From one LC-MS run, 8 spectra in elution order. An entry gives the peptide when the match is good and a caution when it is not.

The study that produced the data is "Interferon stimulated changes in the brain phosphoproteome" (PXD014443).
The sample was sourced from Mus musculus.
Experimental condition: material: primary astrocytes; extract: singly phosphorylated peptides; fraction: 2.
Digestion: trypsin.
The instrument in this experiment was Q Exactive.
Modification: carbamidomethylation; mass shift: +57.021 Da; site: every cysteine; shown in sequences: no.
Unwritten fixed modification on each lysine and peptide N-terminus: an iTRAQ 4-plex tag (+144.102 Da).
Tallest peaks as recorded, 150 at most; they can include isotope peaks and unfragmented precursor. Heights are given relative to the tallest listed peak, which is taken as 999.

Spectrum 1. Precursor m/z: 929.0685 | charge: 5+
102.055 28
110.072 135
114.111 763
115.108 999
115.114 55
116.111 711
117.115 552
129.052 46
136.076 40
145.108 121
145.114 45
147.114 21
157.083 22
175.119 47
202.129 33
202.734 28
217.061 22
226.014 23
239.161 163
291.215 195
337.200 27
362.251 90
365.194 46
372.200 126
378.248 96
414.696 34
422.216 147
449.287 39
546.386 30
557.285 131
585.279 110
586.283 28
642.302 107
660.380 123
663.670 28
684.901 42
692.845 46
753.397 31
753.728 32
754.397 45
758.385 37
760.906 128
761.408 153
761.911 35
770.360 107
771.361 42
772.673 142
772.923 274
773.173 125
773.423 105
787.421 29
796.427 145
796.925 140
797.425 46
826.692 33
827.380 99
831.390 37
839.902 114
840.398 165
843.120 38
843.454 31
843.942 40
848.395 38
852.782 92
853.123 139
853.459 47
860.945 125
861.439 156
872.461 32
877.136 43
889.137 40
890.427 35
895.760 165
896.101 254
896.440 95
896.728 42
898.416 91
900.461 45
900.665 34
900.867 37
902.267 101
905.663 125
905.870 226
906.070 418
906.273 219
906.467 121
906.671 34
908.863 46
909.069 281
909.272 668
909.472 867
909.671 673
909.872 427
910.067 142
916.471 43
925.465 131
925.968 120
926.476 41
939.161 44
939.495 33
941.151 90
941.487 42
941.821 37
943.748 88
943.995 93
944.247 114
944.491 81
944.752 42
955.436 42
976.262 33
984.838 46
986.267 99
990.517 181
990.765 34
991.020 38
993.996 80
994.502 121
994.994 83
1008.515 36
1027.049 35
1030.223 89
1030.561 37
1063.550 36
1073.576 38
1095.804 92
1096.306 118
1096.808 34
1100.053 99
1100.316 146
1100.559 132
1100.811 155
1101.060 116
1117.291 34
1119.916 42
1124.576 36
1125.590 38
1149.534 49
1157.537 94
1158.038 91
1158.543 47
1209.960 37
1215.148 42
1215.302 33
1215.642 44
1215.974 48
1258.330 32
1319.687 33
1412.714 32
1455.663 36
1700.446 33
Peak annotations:
ion	m/z
y(1) +K	291.215
y(2) +S	378.248
y(3) +A	449.287
y(5) +PN	660.380
y(9)	1073.576
y(13)(2+)	760.906
y(14)(2+) +A	796.427
y(15)(2+) +E	860.945
y(16)(2+) +E	925.465
y(17)(2+) +H	993.996
y(20)(2+) +GIK	1215.148
y(22)(3+) +SL	877.136
y(24)(3+) +GE	939.161
b(1) +G	202.129
b(2) +Y	365.194
b(3) +G	422.216
b(4) +Y	585.279
b(5) +G	642.302
b(6) +Q	770.360
b(7) +G	827.380
b(8) +A	898.416
b(9) +G	955.436
y(14)-18(2+)	787.421
a(2)	337.200
a(4)	557.285
p-98(5+)	909.069
imm. E	102.055
imm. H	110.072
imm. Y	136.076
whole tag	145.108
reporter	114.111
reporter	115.108
reporter	115.114
reporter	116.111
reporter	117.115
b(4)+i	586.283
y(13)(2+)+i	761.408
y(13)(2+)+2i	761.911
b(6)+i	771.361
y(14)(2+)+i	796.925
y(14)(2+)+2i	797.425
y(15)(2+)+i	861.439
p-98(5+)+i	909.272
p-98(5+)+2i	909.472
p-98(5+)+3i	909.671
y(16)(2+)+i	925.968
y(16)(2+)+2i	926.476
y(24)(3+)+i	939.495
y(17)(2+)+i	994.502
y(17)(2+)+2i	994.994
y(20)(2+)+i	1215.642
Match: GYGYGQGAGT[Phospho]LSTDKGESLGIKHEEAPGHRPTTNPNASK via the M+2 peak 35% or GYGYGQGAGTLSTDKGES[Phospho]LGIKHEEAPGHRPTTNPNASK via the M+2 peak 25% or GYGYGQGAGTLS[Phospho]TDKGESLGIKHEEAPGHRPTTNPNASK via the M+2 peak 20% or GYGYGQGAGTLST[Phospho]DKGESLGIKHEEAPGHRPTTNPNASK via the M+2 peak 15%
Positional isomers that this scan does not fully resolve.

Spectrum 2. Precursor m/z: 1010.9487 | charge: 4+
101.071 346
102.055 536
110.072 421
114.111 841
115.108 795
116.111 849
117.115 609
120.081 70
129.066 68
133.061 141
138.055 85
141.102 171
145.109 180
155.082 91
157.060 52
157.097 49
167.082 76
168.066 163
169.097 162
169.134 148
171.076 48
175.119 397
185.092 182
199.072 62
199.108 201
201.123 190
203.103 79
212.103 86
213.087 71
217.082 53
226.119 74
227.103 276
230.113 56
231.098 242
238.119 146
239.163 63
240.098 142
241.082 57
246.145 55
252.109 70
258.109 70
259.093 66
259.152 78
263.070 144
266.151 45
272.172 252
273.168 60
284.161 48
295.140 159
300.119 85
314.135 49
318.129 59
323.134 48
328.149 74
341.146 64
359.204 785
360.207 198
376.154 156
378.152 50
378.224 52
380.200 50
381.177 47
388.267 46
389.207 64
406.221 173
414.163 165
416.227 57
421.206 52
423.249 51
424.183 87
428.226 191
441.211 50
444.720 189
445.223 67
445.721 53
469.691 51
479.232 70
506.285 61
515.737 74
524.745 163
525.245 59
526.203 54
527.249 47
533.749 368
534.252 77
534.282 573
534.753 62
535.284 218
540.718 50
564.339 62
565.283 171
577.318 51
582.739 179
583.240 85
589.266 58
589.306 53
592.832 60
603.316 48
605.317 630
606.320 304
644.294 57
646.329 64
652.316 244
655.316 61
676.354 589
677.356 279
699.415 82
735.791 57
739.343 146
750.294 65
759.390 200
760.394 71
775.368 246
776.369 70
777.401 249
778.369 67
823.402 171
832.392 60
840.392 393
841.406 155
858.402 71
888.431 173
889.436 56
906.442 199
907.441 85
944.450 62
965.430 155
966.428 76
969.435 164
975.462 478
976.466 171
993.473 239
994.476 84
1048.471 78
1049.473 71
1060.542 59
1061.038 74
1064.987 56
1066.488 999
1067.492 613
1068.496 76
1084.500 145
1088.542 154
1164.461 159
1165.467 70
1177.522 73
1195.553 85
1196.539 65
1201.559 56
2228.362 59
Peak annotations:
ion	m/z
y(1) +R	175.119
y(3) +PS	359.204
y(4) +S[Phospho]	526.203
y(6) +SH	750.294
y(8)(2+) +TS	469.691
y(10) +PE	1164.461
y(10)(2+)	582.739
b(1) +N	259.152
b(2) +F	406.221
b(3) +Q	534.282
b(4) +A	605.317
b(5) +A	676.354
b(6) +T	777.401
b(7) +E	906.442
b(8) +S	993.473
b(16)(2+)	944.450
y(4)-98	428.226
y(5)-98	565.283
y(6)-98	652.316
y(7)-98	739.343
y(8)-98	840.392
y(9)-98	969.435
y(10)-98	1066.488
y(10)-98(2+)	533.749
b(6)-18	759.390
b(7)-18	888.431
b(8)-18	975.462
b(9)-18	1088.542
b(19)-17(2+)	1064.987
a(2)	378.224
a(3)	506.285
a(4)	577.318
internal PS-28	157.097
internal PS-18	167.082
internal PS	185.092
internal ES-18	199.072
internal EP-28	199.108
internal SI	201.123
internal TE-28	203.103
internal QT-18	212.103
internal TE-18	213.087
internal ES	217.082
internal EP	227.103
internal QT	230.113
internal TE	231.098
internal EQ-18	240.098
internal EE-18	241.082
internal HN	252.109
internal EQ	258.109
internal EE	259.093
internal TES-18	300.119
internal TES	318.129
internal PET	328.149
imm. Q	101.071
imm. E	102.055
imm. H	110.072
imm. F	120.081
whole tag	145.109
reporter	114.111
reporter	115.108
reporter	116.111
reporter	117.115
y(3)+i	360.207
y(10)-98(2+)+i	534.252
y(10)-98(2+)+2i	534.753
b(3)+i	535.284
y(10)(2+)+i	583.240
b(4)+i	606.320
b(5)+i	677.356
b(6)-18+i	760.394
b(7)-18+i	889.436
b(7)+i	907.441
b(8)-18+i	976.466
b(8)+i	994.476
y(10)-98+i	1067.492
y(10)-98+2i	1068.496
y(10)+i	1165.467
Match: NFQAATESISNSENIHNGSLEQTEEPETSSHS[Phospho]PSR via the M+2 peak 45% or NFQAATESISNSENIHN[Deamidated]GSLEQTEEPETSSHS[Phospho]PSR via the M+1 peak 45%
Either deamidation, or the instrument picked a heavier isotope.

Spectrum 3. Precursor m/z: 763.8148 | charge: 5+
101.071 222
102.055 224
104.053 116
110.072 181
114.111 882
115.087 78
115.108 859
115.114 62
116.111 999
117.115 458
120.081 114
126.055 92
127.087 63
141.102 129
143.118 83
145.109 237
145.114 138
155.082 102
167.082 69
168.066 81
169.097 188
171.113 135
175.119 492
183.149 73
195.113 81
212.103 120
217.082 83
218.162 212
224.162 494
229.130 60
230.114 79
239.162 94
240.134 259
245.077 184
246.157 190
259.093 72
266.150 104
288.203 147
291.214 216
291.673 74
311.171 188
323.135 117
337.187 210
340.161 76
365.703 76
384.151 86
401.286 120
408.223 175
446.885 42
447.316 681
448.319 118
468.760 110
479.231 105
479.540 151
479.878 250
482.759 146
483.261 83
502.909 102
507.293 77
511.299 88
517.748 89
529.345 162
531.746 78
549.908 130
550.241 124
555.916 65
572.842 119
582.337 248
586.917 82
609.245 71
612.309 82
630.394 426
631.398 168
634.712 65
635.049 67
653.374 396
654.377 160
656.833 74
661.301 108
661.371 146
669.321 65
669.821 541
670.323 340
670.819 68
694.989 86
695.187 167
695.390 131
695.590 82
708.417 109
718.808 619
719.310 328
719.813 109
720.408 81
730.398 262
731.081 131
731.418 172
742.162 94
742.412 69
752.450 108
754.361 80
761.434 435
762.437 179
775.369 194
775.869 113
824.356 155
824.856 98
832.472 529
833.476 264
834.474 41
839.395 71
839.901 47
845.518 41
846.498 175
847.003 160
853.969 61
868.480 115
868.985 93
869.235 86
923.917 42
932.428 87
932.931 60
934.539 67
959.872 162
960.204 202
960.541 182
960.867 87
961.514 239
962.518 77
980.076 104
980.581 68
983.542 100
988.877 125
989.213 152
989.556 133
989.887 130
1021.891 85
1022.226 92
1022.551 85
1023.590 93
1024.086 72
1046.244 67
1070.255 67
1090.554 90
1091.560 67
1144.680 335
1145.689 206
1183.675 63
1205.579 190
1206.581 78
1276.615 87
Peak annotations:
ion	m/z
y(1) +R	175.119
y(2) +K	447.316
y(2)(2+)	224.162
y(7)	934.539
y(9) +PL	1144.680
y(9)(2+)	572.842
y(13)(2+)	846.498
y(15)(3+) +PI	634.712
y(16)(2+) +G	980.076
y(17)(2+) +S	1023.590
b(1) +T	246.157
b(4) +PPA	511.299
b(5) +A	582.337
b(6) +A	653.374
y(20)-17(2+)	1183.675
a(1)	218.162
internal PAA	240.134
internal PPA	266.150
internal PAAA	311.171
internal PPAA	337.187
internal PPAAA	408.223
internal PPAAAV	507.293
imm. Q	101.071
imm. M	104.053
imm. H	110.072
whole tag	145.109
reporter	114.111
reporter	115.108
reporter	115.114
reporter	116.111
reporter	117.115
y(2)+i	448.319
y(15)(3+)+i	635.049
b(6)+i	654.377
y(13)(2+)+i	847.003
y(16)(2+)+i	980.581
y(17)(2+)+i	1024.086
y(9)+i	1145.689
Match: TPPAAAVS[Phospho]PMQRHSISGPISTSKPLTALSDKR via the M+1 peak 75% or TPPAAAVSPMQRHS[Phospho]ISGPISTSKPLTALSDKR via the M+1 peak 10% or none of these 15%
Positional isomers that this scan does not fully resolve.

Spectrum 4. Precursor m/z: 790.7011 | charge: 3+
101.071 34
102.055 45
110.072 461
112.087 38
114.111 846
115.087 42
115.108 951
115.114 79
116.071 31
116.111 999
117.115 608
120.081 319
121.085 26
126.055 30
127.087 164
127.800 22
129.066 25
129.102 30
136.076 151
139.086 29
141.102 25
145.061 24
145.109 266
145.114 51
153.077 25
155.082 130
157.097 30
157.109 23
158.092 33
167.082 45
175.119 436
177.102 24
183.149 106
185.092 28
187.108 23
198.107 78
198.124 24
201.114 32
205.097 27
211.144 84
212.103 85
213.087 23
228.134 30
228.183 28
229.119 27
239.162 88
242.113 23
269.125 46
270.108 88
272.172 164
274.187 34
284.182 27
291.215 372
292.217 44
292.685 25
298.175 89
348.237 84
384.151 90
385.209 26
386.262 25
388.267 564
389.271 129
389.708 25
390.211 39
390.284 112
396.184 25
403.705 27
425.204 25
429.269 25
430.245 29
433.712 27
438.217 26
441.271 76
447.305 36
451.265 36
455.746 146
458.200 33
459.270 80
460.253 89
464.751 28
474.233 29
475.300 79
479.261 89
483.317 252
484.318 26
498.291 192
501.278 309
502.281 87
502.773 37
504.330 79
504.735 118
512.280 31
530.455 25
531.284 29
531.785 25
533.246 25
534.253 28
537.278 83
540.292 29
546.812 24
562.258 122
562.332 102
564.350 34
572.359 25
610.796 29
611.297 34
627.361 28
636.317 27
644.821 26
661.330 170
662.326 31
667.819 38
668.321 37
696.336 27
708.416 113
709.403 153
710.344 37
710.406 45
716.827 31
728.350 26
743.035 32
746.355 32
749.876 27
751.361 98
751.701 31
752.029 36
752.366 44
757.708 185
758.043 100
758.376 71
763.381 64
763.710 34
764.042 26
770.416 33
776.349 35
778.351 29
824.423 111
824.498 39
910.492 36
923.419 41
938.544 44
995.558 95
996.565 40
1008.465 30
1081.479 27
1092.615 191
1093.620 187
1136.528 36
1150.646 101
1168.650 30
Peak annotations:
ion	m/z
y(1) +K	291.215
y(2) +P	388.267
y(3) +S	475.300
y(4) +S	562.332
y(5) +F	709.403
y(6) +D	824.423
b(2) +QR	429.269
b(5)(2+) +S[Phospho]PL	403.705
b(7) +SD	1008.465
b(7)(2+)	504.735
y(1)-17	274.187
y(7)-18(2+)	460.253
b(3)-98	498.291
b(4)-98(2+)	298.175
b(6)-18(2+)	438.217
b(7)-98	910.492
b(7)-98(2+)	455.746
b(8)-98(2+)	537.278
b(9)-98(2+)	610.796
b(10)-98(2+)	667.819
p-98(3+)	757.708
imm. Q	101.071
imm. R-17	112.087
imm. F	120.081
imm. Y	136.076
whole tag	145.109
reporter	114.111
reporter	115.108
reporter	115.114
reporter	116.111
reporter	117.115
imm. F+i	121.085
y(1)+i	292.217
y(2)+i	389.271
b(9)-98(2+)+i	611.297
b(10)-98(2+)+i	668.321
y(5)+i	710.406
p-98(3+)+i	758.043
p-98(3+)+2i	758.376
Match: QRS[Phospho]PLSDYM[Oxidation]NLDFSSPK via the M+1 peak 75% or QRS[Phospho]PLSDYM[Oxidation]N[Deamidated]LDFSSPK 20%
Either deamidation, or the instrument picked a heavier isotope.

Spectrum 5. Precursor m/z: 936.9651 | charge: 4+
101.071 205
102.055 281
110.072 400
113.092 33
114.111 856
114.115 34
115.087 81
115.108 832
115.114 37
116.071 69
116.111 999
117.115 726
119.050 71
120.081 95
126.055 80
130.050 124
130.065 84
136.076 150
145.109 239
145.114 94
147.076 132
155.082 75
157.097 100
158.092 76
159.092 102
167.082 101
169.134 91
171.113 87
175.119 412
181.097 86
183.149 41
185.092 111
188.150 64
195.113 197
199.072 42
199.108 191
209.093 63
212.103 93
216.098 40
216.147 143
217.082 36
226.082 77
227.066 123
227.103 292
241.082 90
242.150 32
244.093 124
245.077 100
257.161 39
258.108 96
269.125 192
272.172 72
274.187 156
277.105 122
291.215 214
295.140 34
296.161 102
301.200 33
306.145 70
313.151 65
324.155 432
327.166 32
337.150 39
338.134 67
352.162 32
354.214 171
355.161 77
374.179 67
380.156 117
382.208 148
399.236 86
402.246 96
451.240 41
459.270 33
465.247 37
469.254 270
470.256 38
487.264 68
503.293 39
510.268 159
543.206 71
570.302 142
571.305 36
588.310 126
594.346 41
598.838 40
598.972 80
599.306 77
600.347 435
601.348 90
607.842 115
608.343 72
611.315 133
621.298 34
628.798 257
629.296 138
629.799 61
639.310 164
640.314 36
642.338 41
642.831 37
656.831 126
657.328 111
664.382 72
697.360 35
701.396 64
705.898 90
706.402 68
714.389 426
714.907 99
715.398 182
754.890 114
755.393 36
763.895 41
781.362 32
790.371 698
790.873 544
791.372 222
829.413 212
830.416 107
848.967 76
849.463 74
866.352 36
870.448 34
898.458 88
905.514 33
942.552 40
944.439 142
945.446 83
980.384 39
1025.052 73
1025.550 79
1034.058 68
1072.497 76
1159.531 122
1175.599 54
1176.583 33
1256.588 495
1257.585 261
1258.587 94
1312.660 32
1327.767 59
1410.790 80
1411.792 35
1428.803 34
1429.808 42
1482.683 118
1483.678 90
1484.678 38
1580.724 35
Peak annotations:
ion	m/z
y(1) +R	175.119
y(2) +V	274.187
y(3) +Q	402.246
y(4) +T	503.293
y(5) +P	600.347
y(6) +N	714.389
y(7) +D	829.413
y(8) +D	944.439
y(9) +Q	1072.497
y(10) +S	1159.531
y(11) +P	1256.588
y(11)(2+)	628.798
y(13) +PE	1482.683
y(14)(2+) +P	790.371
b(1) +A	216.147
b(9)	1175.599
b(10) +H	1312.660
b(10)(2+)	656.831
b(12)(2+) +IT	763.895
b(16)(3+)	598.972
y(1)-17	158.092
y(2)-17	257.161
y(6)-17	697.360
y(14)-18(2+)	781.362
b(4)-98	469.254
b(10)-98(2+)	607.842
b(11)-98	1327.767
b(11)-98(2+)	664.382
b(12)-98	1428.803
b(12)-98(2+)	714.907
b(12)-18(2+)	754.890
b(16)-98(2+)	848.967
b(17)-98(2+)	905.514
b(19)-98(2+)	1034.058
a(1)	188.150
internal PG	155.082
internal PS-28	157.097
internal PS-18	167.082
internal GL	171.113
internal TP-18	181.097
internal PS	185.092
internal PP	195.113
internal TP	199.108
internal EP-18	209.093
internal NP	212.103
internal SQ	216.098
internal EP	227.103
internal LQ	242.150
internal QD	244.093
internal QE	258.108
internal PGGG	269.125
internal PSQ-18	295.140
internal EPP-18	306.145
internal PSQ	313.151
internal EPP	324.155
internal PTQ	327.166
internal QEP-18	337.150
internal QEP	355.161
internal PGGGL	382.208
internal REL	399.236
internal PGGGLQ	510.268
internal PSQDD	543.206
imm. Q	101.071
imm. E	102.055
imm. H	110.072
whole tag	145.109
reporter	114.111
reporter	114.115
reporter	115.108
reporter	115.114
reporter	116.111
reporter	117.115
b(4)-98+i	470.256
b(16)(3+)+i	599.306
y(5)+i	601.348
b(10)-98(2+)+i	608.343
y(11)(2+)+i	629.296
y(11)(2+)+2i	629.799
b(10)(2+)+i	657.328
y(6)+i	715.398
b(12)-18(2+)+i	755.393
y(14)(2+)+i	790.873
y(14)(2+)+2i	791.372
y(7)+i	830.416
b(16)-98(2+)+i	849.463
y(8)+i	945.446
y(11)+i	1257.585
y(11)+2i	1258.587
b(12)-98+i	1429.808
y(13)+i	1483.678
y(13)+2i	1484.678
Match: APSS[Phospho]PRELLHITPGGGLQEPPEPSQDDNPTQVR via the M+1 peak 70% or APS[Phospho]SPRELLHITPGGGLQEPPEPSQDDNPTQVR via the M+1 peak 30%
Positional isomers that this scan does not fully resolve.

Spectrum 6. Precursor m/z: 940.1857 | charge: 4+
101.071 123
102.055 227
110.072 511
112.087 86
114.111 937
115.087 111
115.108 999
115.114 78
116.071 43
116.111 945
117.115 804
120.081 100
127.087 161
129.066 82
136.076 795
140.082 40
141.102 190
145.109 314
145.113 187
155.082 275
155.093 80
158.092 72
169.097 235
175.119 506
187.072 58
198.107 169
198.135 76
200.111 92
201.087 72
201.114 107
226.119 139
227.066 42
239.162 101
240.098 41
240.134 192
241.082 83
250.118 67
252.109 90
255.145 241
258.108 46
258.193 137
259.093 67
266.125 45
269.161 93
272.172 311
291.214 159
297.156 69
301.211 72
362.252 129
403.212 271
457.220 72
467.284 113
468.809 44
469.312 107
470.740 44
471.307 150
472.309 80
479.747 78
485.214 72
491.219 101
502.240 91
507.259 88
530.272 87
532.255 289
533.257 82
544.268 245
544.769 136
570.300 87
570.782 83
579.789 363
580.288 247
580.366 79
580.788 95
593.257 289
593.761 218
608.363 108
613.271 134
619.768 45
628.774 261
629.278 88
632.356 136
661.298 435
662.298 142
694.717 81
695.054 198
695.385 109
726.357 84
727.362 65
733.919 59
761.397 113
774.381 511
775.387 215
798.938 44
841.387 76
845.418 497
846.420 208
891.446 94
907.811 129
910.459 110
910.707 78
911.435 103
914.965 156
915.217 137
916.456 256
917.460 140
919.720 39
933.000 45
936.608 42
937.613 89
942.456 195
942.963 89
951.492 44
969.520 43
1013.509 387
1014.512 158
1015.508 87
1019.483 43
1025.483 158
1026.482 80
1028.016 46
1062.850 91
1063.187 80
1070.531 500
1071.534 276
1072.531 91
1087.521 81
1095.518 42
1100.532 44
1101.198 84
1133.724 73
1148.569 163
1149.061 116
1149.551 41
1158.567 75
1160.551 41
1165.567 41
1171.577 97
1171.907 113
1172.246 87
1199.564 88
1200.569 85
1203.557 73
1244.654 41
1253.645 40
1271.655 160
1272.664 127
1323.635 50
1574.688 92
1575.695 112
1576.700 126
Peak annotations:
ion	m/z
y(1) +R	175.119
y(2) +P	272.172
y(3) +M	403.212
y(4) +E	532.255
y(5) +E	661.298
y(6) +L	774.381
y(7) +A	845.418
y(8) +A	916.456
y(9) +P	1013.509
y(9)(2+)	507.259
y(10) +G	1070.531
y(11) +E	1199.564
b(1) +R	301.211
b(9)(2+)	593.257
b(10)(2+) +A	628.774
y(1)-17	158.092
y(2)-17	255.145
b(3)-18	467.284
b(7)-18(2+)	491.219
b(8)-98(2+)	479.747
b(9)-98	1087.521
b(9)-98(2+)	544.268
b(10)-98	1158.567
b(10)-98(2+)	579.789
b(10)-18(2+)	619.768
b(11)-98	1271.655
b(16)-98(2+)	942.456
b(21)-98(2+)	1148.569
internal GP-28	127.087
internal GA	129.066
internal PA-28	141.102
internal GP	155.082
internal PA	169.097
internal EG	187.072
internal EA	201.087
internal GPA	226.119
internal GEA-18	240.098
internal PAA	240.134
internal EE-18	241.082
internal GEA	258.108
internal EE	259.093
internal HQ	266.125
internal GPAA	297.156
internal PSYH	485.214
internal PSYHQ	613.271
internal PSYHQL	726.357
imm. Q	101.071
imm. E	102.055
imm. H	110.072
imm. R-17	112.087
imm. F	120.081
imm. Y	136.076
whole tag	145.109
reporter	114.111
reporter	115.108
reporter	115.114
reporter	116.111
reporter	117.115
y(4)+i	533.257
b(9)-98(2+)+i	544.769
b(10)-98(2+)+i	580.288
b(10)-98(2+)+2i	580.788
b(9)(2+)+i	593.761
b(10)(2+)+i	629.278
y(5)+i	662.298
internal PSYHQL+i	727.362
y(6)+i	775.387
y(7)+i	846.420
y(8)+i	917.460
b(16)-98(2+)+i	942.963
y(9)+i	1014.512
y(9)+2i	1015.508
y(10)+i	1071.534
y(10)+2i	1072.531
b(21)-98(2+)+i	1149.061
y(11)+i	1200.569
b(11)-98+i	1272.664
Match: RPSFEGT[Phospho]GEALPSYHQLGGANYEGPAALEEMPR via the M+2 peak 80% or RPSFEGT[Phospho]GEALPSYHQLGGAN[Deamidated]YEGPAALEEMPR via the M+1 peak 10% or RPS[Phospho]FEGTGEALPSYHQLGGANYEGPAALEEMPR via the M+2 peak 5%

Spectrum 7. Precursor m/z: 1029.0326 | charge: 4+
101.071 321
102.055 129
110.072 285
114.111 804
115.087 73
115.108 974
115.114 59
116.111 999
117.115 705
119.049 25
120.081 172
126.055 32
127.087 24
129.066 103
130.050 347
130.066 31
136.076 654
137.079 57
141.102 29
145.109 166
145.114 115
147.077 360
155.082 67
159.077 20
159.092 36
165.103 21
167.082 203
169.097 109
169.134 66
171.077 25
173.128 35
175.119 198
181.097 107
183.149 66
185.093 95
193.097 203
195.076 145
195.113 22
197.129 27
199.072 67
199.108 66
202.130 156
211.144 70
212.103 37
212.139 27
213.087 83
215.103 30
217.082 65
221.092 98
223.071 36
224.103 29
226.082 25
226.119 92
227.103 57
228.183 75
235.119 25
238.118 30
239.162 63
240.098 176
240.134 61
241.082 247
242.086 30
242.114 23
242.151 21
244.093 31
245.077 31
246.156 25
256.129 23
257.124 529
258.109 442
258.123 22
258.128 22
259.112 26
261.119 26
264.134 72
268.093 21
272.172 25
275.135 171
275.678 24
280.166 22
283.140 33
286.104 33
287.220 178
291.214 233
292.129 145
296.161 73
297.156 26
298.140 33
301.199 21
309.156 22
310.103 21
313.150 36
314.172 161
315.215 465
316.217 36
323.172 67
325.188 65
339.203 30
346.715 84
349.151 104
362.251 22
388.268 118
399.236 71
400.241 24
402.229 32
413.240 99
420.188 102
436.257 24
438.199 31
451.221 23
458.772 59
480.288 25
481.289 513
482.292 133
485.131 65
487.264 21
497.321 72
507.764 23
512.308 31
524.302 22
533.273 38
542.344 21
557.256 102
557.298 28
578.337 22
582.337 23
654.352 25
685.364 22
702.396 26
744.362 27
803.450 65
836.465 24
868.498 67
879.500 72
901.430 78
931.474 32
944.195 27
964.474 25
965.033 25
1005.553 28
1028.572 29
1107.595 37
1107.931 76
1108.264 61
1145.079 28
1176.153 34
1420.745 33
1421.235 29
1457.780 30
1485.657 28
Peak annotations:
ion	m/z
y(1) +Q	147.077
y(2) +Q	275.135
y(3) +Y	438.199
b(1) +G	202.130
b(2) +L	315.215
b(7)	901.430
y(1)-18	129.066
y(1)-17	130.050
y(2)-18	257.124
y(2)-17	258.109
y(3)-18	420.188
b(4)-98	481.289
b(5)-98	578.337
b(7)-98	803.450
b(23)-17(2+)	1420.745
a(2)	287.220
internal GAL	242.151
internal PPQ	323.172
internal PVGA	325.188
internal PQL	339.203
internal GYQ	349.151
internal PPQL	436.257
imm. Q	101.071
imm. E	102.055
imm. Y	136.076
whole tag	145.109
reporter	114.111
reporter	115.108
reporter	115.114
reporter	116.111
reporter	117.115
imm. Y+i	137.079
y(2)-18+i	258.128
y(2)-17+i	259.112
b(2)+i	316.217
b(4)-98+i	482.292
b(23)-17(2+)+i	1421.235
Match: GLPS[Phospho]PPQLVASESVQSKEEKPVGALSSSDTVGYQQ via the M+1 peak 60% or none of these 40%

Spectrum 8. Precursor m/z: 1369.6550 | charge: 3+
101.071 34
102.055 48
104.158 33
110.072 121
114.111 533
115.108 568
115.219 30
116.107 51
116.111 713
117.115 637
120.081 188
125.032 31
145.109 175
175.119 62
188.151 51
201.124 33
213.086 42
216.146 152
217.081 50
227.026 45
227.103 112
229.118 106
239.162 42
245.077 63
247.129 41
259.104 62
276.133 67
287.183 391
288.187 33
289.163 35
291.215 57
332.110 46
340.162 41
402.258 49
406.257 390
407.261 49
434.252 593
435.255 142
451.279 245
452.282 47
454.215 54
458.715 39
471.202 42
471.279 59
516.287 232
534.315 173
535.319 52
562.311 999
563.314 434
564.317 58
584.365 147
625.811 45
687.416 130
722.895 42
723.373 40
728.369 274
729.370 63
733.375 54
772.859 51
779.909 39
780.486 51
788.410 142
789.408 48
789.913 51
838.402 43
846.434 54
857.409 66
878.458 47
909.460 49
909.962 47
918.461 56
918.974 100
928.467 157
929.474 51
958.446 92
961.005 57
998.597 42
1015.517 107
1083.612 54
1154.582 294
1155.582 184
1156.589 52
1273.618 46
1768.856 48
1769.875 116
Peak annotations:
ion	m/z
y(1) +R	175.119
y(2) +N	289.163
y(4) +IN	516.287
y(6) +PD	728.369
y(7) +E	857.409
y(8) +T	958.446
y(10) +PV	1154.582
b(2) +TR	402.258
b(6)	878.458
b(7) +H	1015.517
y(11)-17(2+)	625.811
y(21)-17(2+)	1273.618
b(3)-98	471.279
b(4)-98	584.365
b(6)-98	780.486
b(12)-98(2+)	722.895
b(13)-98(2+)	788.410
b(14)-17	1769.875
b(15)-98(2+)	918.461
internal PQN	340.162
internal PQNM	471.202
imm. Q	101.071
imm. E	102.055
imm. H	110.072
imm. F	120.081
whole tag	145.109
reporter	114.111
reporter	115.108
reporter	116.107
reporter	116.111
reporter	117.115
y(6)+i	729.370
y(10)+i	1155.582
y(10)+2i	1156.589
Match: TRS[Phospho]LPVHTSPQNMLM[Oxidation]FQQPEFQLPVTEPDINNR via the M+2 peak 75% or TRS[Phospho]LPVHTSPQNM[Oxidation]LMFQQPEFQLPVTEPDINNR via the M+2 peak 5% or TRS[Phospho]LPVHTSPQNM[Oxidation]LMFQQPEFQ[Deamidated]LPVTEPDINNR via the M+1 peak 5%